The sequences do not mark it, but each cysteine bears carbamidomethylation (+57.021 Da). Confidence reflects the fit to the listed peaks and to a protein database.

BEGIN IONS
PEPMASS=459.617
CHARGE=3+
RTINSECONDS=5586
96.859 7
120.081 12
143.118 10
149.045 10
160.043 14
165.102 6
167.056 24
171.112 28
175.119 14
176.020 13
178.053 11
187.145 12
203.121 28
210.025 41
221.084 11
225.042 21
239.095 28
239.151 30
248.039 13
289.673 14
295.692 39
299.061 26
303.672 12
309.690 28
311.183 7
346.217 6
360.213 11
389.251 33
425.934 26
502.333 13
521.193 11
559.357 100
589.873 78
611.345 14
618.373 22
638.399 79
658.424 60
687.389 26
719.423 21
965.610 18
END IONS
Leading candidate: TPGRPPIVGILTR (confidence 0.99)
Modified residues: none
Monoisotopic mass: 1375.8300 Da
Matched intensity: 53%
Bonds covered: 9 of 12
Precursor neutral mass: 1375.829 Da
Identified fragments: y5 = 559.357, y12²⁺ = 638.399, y11²⁺ = 589.873, y6 = 658.424, y3 = 389.251, a2 = 171.112, y12³⁺ = 425.934, internal PGRPPI = 618.373, b7 = 719.423, y9 = 965.610, y1 = 175.119, y4 = 502.333, b6²⁺ = 303.672, b7²⁺ = 360.213, internal PGR = 311.183

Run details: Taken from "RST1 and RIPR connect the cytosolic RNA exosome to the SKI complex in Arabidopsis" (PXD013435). Sampled organism(s): Arabidopsis thaliana. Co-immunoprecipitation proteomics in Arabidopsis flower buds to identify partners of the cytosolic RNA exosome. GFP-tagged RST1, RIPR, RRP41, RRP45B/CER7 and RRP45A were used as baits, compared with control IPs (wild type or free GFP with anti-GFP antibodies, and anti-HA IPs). Experimental condition: strain: Col-0; material: flower buds. Digestion protease: trypsin. The spectra were recorded on Q Exactive.